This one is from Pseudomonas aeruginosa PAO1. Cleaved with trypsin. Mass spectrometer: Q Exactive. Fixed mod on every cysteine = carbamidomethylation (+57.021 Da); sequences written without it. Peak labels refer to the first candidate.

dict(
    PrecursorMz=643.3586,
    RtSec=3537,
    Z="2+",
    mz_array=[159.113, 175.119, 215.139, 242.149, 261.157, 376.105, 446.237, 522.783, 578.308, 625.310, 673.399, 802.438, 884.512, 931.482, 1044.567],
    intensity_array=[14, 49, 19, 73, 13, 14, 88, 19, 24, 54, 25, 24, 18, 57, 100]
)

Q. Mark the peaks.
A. 175.119 = y1 +R, 446.237 = y4 +PSS, 673.399 = y6 +VK, 802.438 = y7 +E, 931.482 = y8 +E, 1044.567 = y9 +L, 522.783 = y9++, 242.149 = b2 +IQ, 578.308 = y10-NH3++

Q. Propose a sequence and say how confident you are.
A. IQLEEVKPSSR, near certain, 99%

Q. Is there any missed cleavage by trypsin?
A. None were missed.

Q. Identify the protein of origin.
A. Probable ATP-binding protein YbiT (PA1964, Q9I2E0), residues 284 to 294.

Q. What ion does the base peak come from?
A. The peak at m/z 1044.567 comes from y9, that is, the last 9 residues (LEEVKPSSR), charge 1+.

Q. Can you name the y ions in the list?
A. y1, y4, y6, y7, y8 and y9.